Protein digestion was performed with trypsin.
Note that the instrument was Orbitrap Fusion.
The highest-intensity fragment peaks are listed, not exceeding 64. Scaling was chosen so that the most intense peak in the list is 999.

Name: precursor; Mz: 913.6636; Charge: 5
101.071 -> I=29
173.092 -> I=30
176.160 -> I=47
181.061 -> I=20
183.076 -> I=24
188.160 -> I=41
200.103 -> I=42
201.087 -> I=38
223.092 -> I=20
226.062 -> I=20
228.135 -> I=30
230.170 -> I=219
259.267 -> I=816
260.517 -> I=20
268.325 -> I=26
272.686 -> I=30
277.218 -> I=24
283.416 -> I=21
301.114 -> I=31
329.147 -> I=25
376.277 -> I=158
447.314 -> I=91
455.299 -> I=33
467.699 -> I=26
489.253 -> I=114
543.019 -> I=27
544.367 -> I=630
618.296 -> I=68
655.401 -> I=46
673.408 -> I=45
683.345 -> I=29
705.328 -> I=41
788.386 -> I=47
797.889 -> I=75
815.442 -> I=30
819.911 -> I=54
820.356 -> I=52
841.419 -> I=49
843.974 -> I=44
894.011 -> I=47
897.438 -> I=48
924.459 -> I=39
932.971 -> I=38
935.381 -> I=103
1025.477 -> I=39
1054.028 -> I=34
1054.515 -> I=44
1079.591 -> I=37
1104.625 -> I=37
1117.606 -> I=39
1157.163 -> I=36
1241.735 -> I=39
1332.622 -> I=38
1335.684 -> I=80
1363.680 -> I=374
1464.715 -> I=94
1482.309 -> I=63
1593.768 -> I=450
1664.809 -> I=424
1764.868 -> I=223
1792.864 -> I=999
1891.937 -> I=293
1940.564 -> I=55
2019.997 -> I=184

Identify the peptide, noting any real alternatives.
1) [+229.1629]-GSDESDDAK[+229.1629]TEAQVQSTAEAGQDVAK[+229.1629]EEQAQEPAK[+229.1629] | 99%

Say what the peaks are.
101.071,imm Q
173.092,int. TA
183.076,int. EA-H2O
200.103,int. AQ
201.087,int. EA
228.135,int. QV
230.170,intact tag
272.686,y3^2
301.114,int. GQD
329.147,int. EAQ
376.277,y1
447.314,y2
489.253,b3
544.367,y3
618.296,b4
655.401,y4-H2O
673.408,y4
705.328,b5
788.386,b11-H2O^2
820.356,b6
843.974,y11^2
935.381,b7
1054.028,b16^2
1332.622,b22^2
1335.684,a9
1363.680,b9
1464.715,b10
1593.768,b11
1664.809,b12
1764.868,a13
1792.864,b13
1891.937,b14
2019.997,b15